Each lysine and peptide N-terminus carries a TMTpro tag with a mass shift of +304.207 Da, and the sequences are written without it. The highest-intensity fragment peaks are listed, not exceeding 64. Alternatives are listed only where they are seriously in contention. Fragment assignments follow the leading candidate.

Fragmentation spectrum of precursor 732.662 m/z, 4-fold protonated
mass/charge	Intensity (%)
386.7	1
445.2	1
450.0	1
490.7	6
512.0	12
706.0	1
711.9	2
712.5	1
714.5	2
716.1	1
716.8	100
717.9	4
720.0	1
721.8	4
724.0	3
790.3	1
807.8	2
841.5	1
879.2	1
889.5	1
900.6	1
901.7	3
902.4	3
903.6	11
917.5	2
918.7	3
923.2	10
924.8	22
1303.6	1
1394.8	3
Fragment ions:
490.7 → y_6++
512.0 → y_11+++
889.5 → b_6
1394.8 → b_11
918.7 → b_21+++
Proposed sequence: TTPSVVAFTADGERLVGM[+15.9949]PAKR
Assignment confidence: fairly confident
Intensity explained: 12%
Taxon: Mus musculus

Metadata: Organism of origin: Mus musculus. The sample: strain: E14 embryonic stem cells, DPY30-mAID; material: cells; extract: immunoprecipitate; mixed conditions: vehicle (DMSO) 0 h and auxin 8 h; anti-RNA polymerase II and IgG control pull-downs. Protein cleavage by trypsin. Instrument: Orbitrap Fusion Lumos, CID. Fragment tolerance: 0.5 m/z.